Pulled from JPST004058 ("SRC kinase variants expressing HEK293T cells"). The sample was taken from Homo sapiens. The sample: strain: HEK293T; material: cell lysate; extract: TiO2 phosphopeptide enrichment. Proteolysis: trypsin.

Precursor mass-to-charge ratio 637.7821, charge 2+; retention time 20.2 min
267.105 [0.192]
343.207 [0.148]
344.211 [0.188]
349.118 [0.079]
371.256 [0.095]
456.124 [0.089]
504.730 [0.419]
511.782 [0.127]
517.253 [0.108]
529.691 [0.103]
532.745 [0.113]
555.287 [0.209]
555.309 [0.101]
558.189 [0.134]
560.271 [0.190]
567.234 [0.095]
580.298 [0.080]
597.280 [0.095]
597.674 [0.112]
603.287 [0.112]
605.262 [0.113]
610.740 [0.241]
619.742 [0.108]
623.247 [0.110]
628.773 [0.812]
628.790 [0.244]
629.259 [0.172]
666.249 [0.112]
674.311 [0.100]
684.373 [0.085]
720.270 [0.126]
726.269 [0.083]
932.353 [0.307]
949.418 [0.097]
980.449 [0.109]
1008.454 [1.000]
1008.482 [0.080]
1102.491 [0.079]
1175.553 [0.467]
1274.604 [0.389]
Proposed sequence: EHPIY[+79.9663]PDPAR 0.90
Modifications: phosphorylation on Y5; Formula: C54H80N15O19P; Calculated monoisotopic mass: 1273.5493 Da; Cleavages seen: 3 of 9; From protein: Activating molecule in BECN1-regulated autophagy protein 1 (AMBRA1, Q9C0C7); Position in protein: 711-720; Organism: Homo sapiens; Measured neutral mass: 1273.550 Da
Fragment assignments:
343.207 y3
555.287 y5
1008.454 y8
504.730 y8^2
267.105 b2
720.270 b5
932.353 b7
628.773 prec-H2O^2
629.259 prec-NH3^2
666.249 internal-PIY[+79.9663]PD